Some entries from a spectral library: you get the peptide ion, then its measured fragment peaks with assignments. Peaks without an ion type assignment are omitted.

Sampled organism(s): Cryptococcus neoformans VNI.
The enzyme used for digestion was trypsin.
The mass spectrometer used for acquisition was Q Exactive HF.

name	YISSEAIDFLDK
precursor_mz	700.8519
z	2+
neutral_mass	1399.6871
m/z  Rel. Int.  label
60.045  4  imm S
84.045  3  imm E-H2O
84.081  2  imm K-NH3
86.097  49  imm L/I
102.055  5  imm E
120.081  8  imm F
129.102  7  y1-H2O
136.076  40  imm Y
147.113  5  y1
173.128  2  internal IS-CO
175.071  2  internal SS
185.128  2  internal AI
189.087  3  internal SE-CO
199.071  2  internal SE-H2O
201.087  2  internal EA
201.123  4  internal IS
217.081  2  internal SE
229.118  3  internal ID
249.159  100  a2
262.139  3  y2
277.154  28  b2
300.154  2  internal AID
364.186  7  b3
375.222  3  y3
522.290  4  y4
637.318  4  y5
750.399  2  y6
821.438  2  y7
//
Confidence: confident